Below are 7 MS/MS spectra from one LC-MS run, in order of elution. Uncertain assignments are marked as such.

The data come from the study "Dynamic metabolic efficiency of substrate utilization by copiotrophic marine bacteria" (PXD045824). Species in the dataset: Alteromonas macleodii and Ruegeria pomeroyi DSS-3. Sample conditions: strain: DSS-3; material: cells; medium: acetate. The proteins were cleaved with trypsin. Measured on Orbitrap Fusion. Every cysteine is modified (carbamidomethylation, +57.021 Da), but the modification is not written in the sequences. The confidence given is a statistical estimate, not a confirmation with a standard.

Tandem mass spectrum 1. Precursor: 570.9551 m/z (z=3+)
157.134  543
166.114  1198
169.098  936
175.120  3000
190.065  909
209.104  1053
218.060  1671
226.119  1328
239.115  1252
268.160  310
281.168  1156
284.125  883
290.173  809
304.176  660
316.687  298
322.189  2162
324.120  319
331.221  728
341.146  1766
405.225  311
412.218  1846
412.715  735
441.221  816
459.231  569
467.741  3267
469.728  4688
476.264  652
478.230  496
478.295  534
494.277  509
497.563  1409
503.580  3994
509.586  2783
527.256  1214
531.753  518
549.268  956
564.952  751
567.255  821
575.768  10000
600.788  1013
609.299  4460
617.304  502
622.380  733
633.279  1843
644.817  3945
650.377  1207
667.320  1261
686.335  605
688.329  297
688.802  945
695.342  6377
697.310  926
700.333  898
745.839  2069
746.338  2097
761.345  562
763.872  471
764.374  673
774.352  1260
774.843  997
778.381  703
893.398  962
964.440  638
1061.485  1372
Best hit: unidentified

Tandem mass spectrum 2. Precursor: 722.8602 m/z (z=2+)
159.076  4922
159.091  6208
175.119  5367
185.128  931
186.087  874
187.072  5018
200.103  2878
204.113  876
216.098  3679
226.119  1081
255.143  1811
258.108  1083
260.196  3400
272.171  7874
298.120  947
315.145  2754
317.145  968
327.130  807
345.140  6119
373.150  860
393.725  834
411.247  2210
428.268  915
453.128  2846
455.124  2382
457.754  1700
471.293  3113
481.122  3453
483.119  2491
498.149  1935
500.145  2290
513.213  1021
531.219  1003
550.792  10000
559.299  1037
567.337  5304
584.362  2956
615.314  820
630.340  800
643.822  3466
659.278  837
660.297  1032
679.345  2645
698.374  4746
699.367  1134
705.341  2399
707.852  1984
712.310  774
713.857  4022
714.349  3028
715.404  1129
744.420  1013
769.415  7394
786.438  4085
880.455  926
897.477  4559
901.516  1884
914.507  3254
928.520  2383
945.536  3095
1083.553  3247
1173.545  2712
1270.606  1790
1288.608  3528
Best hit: SAGEWQAMGVRPR
Confidence in the match: 99%
Elemental formula: C61H97N21O18S
Labelled peaks: 159.08 [b_2], 159.09 [imm W], 175.12 [y_1], 187.07 [internal GE], 200.10 [internal QA], 216.10 [b_3], 255.14 [y_2-NH3], 258.11 [internal AGE], 272.17 [y_2], 315.15 [internal WQ], 317.15 [a_4], 327.13 [b_4-H2O], 345.14 [b_4], 373.15 [internal GEW], 393.73 [y_7²⁺], 411.25 [y_3-NH3], 428.27 [y_3], 457.75 [y_8²⁺], 513.21 [b_5-H2O], 531.22 [b_5], 550.79 [y_9²⁺], 567.34 [y_5-NH3], 584.36 [y_5], 615.31 [y_10²⁺], 643.82 [y_11²⁺], 659.28 [b_6], 679.35 [y_12²⁺], 698.37 [y_6-NH3], 712.31 [b_7-H2O], 713.86 [precursor-H2O²⁺], 714.35 [precursor-NH3²⁺], 715.40 [y_6], 769.42 [y_7-NH3], 786.44 [y_7], 897.48 [y_8-NH3], 914.51 [y_8], 1083.55 [y_9-NH3], 1173.55 [b_11], 1270.61 [b_12]

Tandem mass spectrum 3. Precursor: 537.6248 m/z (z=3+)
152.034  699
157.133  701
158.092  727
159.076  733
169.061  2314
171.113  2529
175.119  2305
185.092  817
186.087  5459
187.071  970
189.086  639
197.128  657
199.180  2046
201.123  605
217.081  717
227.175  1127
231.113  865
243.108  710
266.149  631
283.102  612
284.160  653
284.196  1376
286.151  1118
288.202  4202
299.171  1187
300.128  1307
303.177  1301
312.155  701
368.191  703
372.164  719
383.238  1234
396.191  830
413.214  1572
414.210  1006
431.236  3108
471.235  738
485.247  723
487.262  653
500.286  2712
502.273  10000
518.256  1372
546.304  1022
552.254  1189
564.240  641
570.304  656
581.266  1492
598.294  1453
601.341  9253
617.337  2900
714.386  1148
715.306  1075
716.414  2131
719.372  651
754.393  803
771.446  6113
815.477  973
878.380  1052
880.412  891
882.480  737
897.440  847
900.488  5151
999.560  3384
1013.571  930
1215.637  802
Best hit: GQIGNQIEGIVAQQR
Confidence in the match: 99%
Elemental formula: C67H115N23O23
Labelled peaks: 158.09 [a_2], 159.08 [internal EG-CO], 169.06 [b_2-NH3], 175.12 [y_1], 186.09 [b_2], 187.07 [internal EG], 243.11 [internal NQ], 286.15 [y_2-NH3], 299.17 [b_3], 300.13 [internal GNQ], 303.18 [y_2], 413.21 [internal QIGN], 414.21 [y_3-NH3], 431.24 [y_3], 485.25 [y_4-NH3], 502.27 [y_4], 581.27 [b_6-NH3], 598.29 [b_6], 601.34 [y_5], 771.45 [y_7], 880.41 [b_9-NH3], 882.48 [y_8-H2O], 897.44 [b_9], 900.49 [y_8], 1013.57 [y_9]
Probable co-eluting peptide: GIILSEPSVVAYHVK [z=3] - 171.11 [b_2], 284.20 [b_3], 383.24 [y_3], 546.30 [y_4], 617.34 [y_5], 815.48 [y_7], 999.56 [y_9], 1215.64 [y_11]

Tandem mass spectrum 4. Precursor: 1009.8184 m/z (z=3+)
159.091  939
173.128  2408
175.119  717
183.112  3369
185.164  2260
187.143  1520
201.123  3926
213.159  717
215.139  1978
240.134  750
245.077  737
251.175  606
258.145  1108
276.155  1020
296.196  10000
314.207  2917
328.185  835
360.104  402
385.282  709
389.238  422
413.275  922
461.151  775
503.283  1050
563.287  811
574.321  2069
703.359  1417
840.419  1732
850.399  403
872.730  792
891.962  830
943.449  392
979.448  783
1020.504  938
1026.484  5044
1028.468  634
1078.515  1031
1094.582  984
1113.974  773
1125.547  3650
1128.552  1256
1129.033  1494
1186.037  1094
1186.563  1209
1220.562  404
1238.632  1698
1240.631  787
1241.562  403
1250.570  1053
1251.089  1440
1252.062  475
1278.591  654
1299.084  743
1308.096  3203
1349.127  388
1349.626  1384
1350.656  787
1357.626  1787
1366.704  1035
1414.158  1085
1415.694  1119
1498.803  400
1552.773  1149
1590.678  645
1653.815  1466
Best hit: VTLVDEDTDEEKTWQIVGEHEANIEK
Confidence in the match: 99%
Elemental formula: C130H203N33O50
Labelled peaks: 159.09 [imm W], 173.13 [a_2], 183.11 [b_2-H2O], 185.16 [internal LV-CO], 187.14 [internal TL-CO], 201.12 [b_2], 213.16 [internal LV], 215.14 [internal TL], 245.08 [internal DE], 258.15 [y_2-H2O], 276.16 [y_2], 296.20 [b_3-H2O], 314.21 [b_3], 328.19 [internal LVD], 360.10 [internal DED], 385.28 [a_4], 389.24 [y_3], 413.28 [b_4], 461.15 [internal DEDT], 503.28 [y_4], 563.29 [y_10²⁺], 574.32 [y_5], 703.36 [y_6], 840.42 [y_7], 943.45 [b_16-NH3²⁺], 1020.50 [y_17²⁺], 1026.48 [y_9], 1125.55 [y_10], 1128.55 [y_19²⁺], 1186.04 [y_20²⁺], 1238.63 [y_11], 1241.56 [y_21-H2O²⁺], 1250.57 [y_21²⁺], 1299.08 [y_22-H2O²⁺], 1308.10 [y_22²⁺], 1349.13 [y_23-NH3²⁺], 1357.63 [y_23²⁺], 1366.70 [y_12], 1414.16 [y_24²⁺], 1552.77 [y_13], 1653.82 [y_14]

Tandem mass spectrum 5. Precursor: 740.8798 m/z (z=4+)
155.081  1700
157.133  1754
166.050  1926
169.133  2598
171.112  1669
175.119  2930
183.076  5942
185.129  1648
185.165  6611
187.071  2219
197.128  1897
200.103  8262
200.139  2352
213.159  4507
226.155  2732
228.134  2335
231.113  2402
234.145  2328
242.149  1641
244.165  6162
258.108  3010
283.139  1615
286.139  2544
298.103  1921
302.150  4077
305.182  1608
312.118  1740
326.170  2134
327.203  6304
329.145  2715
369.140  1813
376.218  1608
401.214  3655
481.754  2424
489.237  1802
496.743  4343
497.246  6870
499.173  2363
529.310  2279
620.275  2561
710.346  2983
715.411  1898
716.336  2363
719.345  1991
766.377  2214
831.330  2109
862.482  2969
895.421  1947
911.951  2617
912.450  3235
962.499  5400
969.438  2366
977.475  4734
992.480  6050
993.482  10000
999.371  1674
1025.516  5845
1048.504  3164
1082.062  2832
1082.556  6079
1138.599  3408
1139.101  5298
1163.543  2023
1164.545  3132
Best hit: AQEADAVLLGAVGGPKYDDLDFSVKPER
Confidence in the match: 90%
Elemental formula: C131H206N34O44
Labelled peaks: 175.12 [y_1], 183.08 [b_2-NH3], 200.10 [b_2], 228.13 [internal GAV], 242.15 [internal LGA], 258.11 [internal ADA], 286.14 [internal DAV], 312.12 [b_3-NH3], 329.15 [b_3], 401.21 [y_3], 529.31 [y_4], 715.41 [y_6], 862.48 [y_7], 911.95 [y_16²⁺], 912.45 [y_16²⁺ 13C], 1025.52 [y_19²⁺], 1082.06 [y_20²⁺], 1082.56 [y_20²⁺ 13C]
Probable co-eluting peptide: IVNISSVVGAIGNPGQGNYAASK [z=3] - 213.16 [b_2], 234.15 [y_2], 305.18 [y_3], 327.20 [b_3], 376.22 [y_4], 710.35 [y_7], 895.42 [y_9], 992.48 [y_10], 1163.54 [y_12]

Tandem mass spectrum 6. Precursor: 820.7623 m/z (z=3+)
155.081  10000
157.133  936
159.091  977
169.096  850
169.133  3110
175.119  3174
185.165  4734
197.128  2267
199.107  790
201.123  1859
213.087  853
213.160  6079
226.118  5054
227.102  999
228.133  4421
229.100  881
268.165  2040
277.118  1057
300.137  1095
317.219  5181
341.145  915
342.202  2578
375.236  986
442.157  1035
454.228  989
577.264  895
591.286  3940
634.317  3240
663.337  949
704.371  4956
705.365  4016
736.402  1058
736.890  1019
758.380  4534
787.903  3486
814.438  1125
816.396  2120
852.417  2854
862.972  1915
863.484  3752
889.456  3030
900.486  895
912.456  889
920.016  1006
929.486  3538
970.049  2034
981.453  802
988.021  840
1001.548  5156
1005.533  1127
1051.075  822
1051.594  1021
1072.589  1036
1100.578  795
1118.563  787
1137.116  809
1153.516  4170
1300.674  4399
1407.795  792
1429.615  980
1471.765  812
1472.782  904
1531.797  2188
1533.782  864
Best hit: GPAPENLHIPVAEFVDENTIKLG
Confidence in the match: 90%
Elemental formula: C111H174N28O35
Labelled peaks: 155.08 [b_2], 226.12 [b_3], 268.17 [internal PVA], 317.22 [y_3], 341.15 [internal PEN], 454.23 [internal PENL], 591.29 [internal PENLH], 663.34 [b_13²⁺], 704.37 [internal PENLHI], 736.89 [b_14²⁺], 814.44 [y_15-NH3²⁺], 816.40 [b_8], 889.46 [y_8], 912.46 [b_9-NH3], 929.49 [b_9], 1118.56 [y_10-NH3], 1472.78 [b_14], 1531.80 [y_14]

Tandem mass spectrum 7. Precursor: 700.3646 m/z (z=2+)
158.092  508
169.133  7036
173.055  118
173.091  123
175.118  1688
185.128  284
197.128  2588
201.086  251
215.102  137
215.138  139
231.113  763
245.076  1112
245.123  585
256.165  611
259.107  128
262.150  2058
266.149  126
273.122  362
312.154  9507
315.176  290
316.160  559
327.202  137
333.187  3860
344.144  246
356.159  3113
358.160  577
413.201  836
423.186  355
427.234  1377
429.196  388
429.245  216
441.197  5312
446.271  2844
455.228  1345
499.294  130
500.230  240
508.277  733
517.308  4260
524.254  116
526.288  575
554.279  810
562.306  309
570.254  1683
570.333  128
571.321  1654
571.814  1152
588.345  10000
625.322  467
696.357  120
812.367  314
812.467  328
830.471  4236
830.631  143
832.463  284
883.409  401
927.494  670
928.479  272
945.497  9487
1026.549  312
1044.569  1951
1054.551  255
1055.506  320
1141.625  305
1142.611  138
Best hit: (pyro)-QFPVDEIAALASR
Confidence in the match: 99%
Elemental formula: C63H98N16O20
Labelled peaks: 158.09 [y_1-NH3], 169.13 [internal PV-CO], 175.12 [y_1], 185.13 [internal IA], 197.13 [internal PV], 215.10 [internal VD], 231.11 [a_2], 245.08 [internal DE], 245.12 [y_2-NH3], 256.17 [internal IAA], 259.11 [b_2], 262.15 [y_2], 312.15 [internal PVD], 315.18 [y_3-H2O], 316.16 [y_3-NH3], 327.20 [internal AALA], 333.19 [y_3], 344.14 [internal VDE], 356.16 [b_3], 358.16 [internal DEI], 427.23 [a_4], 429.20 [internal DEIA], 429.25 [y_4-NH3], 441.20 [internal PVDE], 446.27 [y_4], 455.23 [b_4], 499.29 [y_5-H2O], 517.31 [y_5], 554.28 [internal PVDEI], 562.31 [y_11-H2O²⁺], 570.25 [b_5], 570.33 [y_6-H2O], 588.35 [y_6], 625.32 [internal PVDEIA], 812.47 [y_8-H2O], 830.47 [y_8], 883.41 [b_8], 927.49 [y_9-H2O], 928.48 [y_9-NH3], 945.50 [y_9], 1026.55 [y_10-H2O], 1044.57 [y_10], 1141.63 [y_11]